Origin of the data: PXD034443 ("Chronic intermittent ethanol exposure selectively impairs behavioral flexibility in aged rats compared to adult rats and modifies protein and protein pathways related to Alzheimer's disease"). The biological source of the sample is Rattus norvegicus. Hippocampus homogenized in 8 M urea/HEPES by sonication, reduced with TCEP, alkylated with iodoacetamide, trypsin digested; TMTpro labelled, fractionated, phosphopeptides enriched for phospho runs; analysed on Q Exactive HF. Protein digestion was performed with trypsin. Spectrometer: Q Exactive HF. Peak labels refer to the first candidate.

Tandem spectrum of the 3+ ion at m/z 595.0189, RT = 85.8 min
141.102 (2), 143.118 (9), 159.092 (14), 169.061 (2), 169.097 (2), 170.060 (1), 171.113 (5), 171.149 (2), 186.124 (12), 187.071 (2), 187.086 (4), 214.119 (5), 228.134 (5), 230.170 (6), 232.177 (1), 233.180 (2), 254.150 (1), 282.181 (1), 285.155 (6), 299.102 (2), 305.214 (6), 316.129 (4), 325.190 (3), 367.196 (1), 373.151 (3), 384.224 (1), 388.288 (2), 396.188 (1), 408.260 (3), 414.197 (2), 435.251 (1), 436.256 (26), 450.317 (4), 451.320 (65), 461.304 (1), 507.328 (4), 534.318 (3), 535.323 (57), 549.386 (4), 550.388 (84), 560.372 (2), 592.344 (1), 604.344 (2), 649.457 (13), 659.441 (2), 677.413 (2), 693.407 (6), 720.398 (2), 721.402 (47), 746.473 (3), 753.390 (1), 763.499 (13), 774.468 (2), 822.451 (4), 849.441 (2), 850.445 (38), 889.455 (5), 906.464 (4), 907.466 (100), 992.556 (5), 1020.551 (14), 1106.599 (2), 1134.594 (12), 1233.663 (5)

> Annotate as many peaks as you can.
451.320 y1
550.388 y2
649.457 y3
763.499 y4
436.256 b1
535.323 b2
721.402 b3
850.445 b4
907.466 b5
1020.551 b6
1134.594 b7
1233.663 b8
746.473 y4-17
889.455 b5-18
408.260 a1
507.328 a2
693.407 a3
822.451 a4
992.556 a6
1106.599 a7
143.118 internal-GL-28
169.061 internal-EG-18
171.113 internal-GL
186.124 internal-NV-28
187.071 internal-EG
214.119 internal-NV
228.134 internal-LN
285.155 internal-GLN
316.129 internal-WE
373.151 internal-WEG
384.224 internal-GLNV
414.197 internal-EGLN
159.092 W immonium
305.214 intact tag

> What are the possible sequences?
[TMTpro]-MVWEGLNVVK[TMTpro] [0.99]

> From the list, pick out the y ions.
y1, y2, y3 and y4.

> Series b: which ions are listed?
b1, b2, b3, b4, b5, b6, b7 and b8.

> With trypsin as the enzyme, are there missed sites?
There are none.

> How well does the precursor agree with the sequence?
By calculation the m/z is 595.0192, which means an error of -0.6 ppm.